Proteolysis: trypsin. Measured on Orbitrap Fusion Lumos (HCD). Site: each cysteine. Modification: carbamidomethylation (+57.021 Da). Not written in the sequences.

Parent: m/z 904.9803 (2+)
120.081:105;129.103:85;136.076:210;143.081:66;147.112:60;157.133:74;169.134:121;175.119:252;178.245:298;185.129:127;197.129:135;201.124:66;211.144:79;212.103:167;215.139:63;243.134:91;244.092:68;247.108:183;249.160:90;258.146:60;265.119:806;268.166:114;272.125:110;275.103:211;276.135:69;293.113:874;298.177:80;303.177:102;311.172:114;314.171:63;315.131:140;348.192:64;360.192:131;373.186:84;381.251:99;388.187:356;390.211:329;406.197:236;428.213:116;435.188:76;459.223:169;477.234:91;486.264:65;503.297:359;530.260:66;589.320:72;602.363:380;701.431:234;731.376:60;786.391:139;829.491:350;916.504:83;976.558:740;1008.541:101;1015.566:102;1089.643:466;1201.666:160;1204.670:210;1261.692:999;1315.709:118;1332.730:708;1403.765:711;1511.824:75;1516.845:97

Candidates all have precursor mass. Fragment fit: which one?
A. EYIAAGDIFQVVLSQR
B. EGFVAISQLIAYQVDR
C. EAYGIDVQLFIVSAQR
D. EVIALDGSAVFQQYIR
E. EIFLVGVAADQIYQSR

Candidate A.

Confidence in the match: confident, 99%
Identified fragments:
mz,ion
1261.692,y11
293.113,b2
265.119,a2
976.558,y8
1403.765,y13
1332.730,y12
1089.643,y9
602.363,y5
503.297,y4
388.187,b3-H2O
829.491,y7
390.211,y3
175.119,y1
406.197,b3
701.431,y6
275.103,b2-H2O
136.076,immonium Y
1204.670,y10
459.223,b4-H2O
315.131,internal AAGD
185.129,internal IA
1315.709,y12-NH3
120.081,immonium F
303.177,y2
1516.845,y14
477.234,b4
373.186,y3-NH3
157.133,internal IA-CO
276.135,internal FQ
244.092,internal AGD
530.260,b5-H2O
143.081,internal AA
201.124,internal LS
486.264,y4-NH3
348.192,internal YIA